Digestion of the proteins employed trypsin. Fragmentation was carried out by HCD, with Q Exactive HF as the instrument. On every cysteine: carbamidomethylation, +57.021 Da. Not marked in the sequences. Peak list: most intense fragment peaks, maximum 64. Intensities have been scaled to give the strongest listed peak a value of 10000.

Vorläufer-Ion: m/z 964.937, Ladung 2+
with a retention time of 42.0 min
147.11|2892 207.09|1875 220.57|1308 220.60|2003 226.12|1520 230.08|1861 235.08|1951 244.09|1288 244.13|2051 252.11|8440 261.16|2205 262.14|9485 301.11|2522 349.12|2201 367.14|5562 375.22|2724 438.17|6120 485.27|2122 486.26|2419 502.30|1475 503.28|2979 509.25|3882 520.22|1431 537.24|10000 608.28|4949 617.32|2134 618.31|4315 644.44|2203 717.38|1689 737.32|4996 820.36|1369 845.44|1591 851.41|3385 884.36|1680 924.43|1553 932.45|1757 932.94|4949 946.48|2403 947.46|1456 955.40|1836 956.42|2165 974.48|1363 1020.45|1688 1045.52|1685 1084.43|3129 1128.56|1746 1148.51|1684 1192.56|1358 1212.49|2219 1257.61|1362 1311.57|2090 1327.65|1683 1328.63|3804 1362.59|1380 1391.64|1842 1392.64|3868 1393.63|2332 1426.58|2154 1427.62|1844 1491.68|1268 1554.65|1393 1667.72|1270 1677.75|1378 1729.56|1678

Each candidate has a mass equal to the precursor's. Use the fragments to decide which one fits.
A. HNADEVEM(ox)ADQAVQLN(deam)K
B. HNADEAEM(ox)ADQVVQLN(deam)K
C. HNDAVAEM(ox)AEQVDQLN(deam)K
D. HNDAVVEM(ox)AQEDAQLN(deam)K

Option: C; peptide: HNDAVAEM(ox)AEQVDQLN(deam)K. Matched b and y ions stand at 11 for A, 11 for B, 27 for C and 15 for D.

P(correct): 98%
Matched peaks: [(147.11, "y1"), (262.14, "y2"), (375.22, "y3"), (503.28, "y4"), (618.31, "y5"), (717.38, "y6"), (845.44, "y7"), (974.48, "y8"), (1045.52, "y9"), (1192.56, "y10"), (1392.64, "y12"), (1491.68, "y13"), (1677.75, "y15"), (252.11, "b2"), (367.14, "b3"), (438.17, "b4"), (537.24, "b5"), (608.28, "b6"), (737.32, "b7"), (884.36, "b8"), (955.40, "b9"), (1084.43, "b10"), (1212.49, "b11"), (1311.57, "b12"), (1426.58, "b13"), (1554.65, "b14"), (1667.72, "b15"), (244.13, "y2-H2O"), (485.27, "y4-H2O"), (486.26, "y4-NH3"), (1328.63, "y12-CH4SO"), (235.08, "b2-NH3"), (349.12, "b3-H2O"), (520.22, "b5-NH3"), (820.36, "b8-CH4SO"), (1362.59, "b13-CH4SO"), (509.25, "a5"), (932.94, "parent-CH4SO++"), (956.42, "parent-NH3++"), (230.08, "internal ND"), (244.09, "internal DQ"), (301.11, "internal NDA")]